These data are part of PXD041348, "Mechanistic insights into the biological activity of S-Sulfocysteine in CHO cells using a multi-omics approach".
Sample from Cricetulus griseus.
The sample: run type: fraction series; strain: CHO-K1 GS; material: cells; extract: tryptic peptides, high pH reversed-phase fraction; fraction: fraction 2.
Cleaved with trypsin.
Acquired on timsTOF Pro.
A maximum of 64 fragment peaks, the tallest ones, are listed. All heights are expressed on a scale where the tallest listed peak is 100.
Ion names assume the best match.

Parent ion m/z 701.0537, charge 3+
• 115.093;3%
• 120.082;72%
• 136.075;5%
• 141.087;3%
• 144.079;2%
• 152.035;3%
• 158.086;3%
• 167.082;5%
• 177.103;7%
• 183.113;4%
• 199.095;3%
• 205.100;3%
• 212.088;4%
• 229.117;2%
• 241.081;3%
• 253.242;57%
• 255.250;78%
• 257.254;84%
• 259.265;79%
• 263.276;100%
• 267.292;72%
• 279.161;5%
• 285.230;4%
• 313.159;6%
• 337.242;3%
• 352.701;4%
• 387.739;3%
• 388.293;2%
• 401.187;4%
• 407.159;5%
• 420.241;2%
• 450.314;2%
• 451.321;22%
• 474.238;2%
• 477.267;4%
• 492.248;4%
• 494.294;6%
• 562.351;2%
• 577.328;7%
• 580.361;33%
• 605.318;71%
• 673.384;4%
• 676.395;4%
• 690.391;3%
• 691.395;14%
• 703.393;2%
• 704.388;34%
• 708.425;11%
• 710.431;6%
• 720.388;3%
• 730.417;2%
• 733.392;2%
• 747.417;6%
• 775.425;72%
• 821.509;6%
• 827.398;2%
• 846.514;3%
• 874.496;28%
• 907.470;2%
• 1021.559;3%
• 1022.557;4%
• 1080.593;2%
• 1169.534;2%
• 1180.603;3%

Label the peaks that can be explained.
y1 (451.321); y2 (580.361); y3 (708.425); y4 (821.509); y7 (1080.593); b1 (420.241); b2 (477.267); b3 (605.318); b4 (704.388); b5 (775.425); b6 (874.496); b7 (1021.559); y2-H2O (562.351); y3-NH3 (691.395); y10-H2O²⁺ (690.391); a3 (577.328); a4 (676.395); int. FGSD (407.159); F immonium (120.082)

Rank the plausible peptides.
[TMTpro]-DGQVAVFGSDLQEK[TMTpro] [firm, 99%]

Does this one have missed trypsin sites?
Count: 0.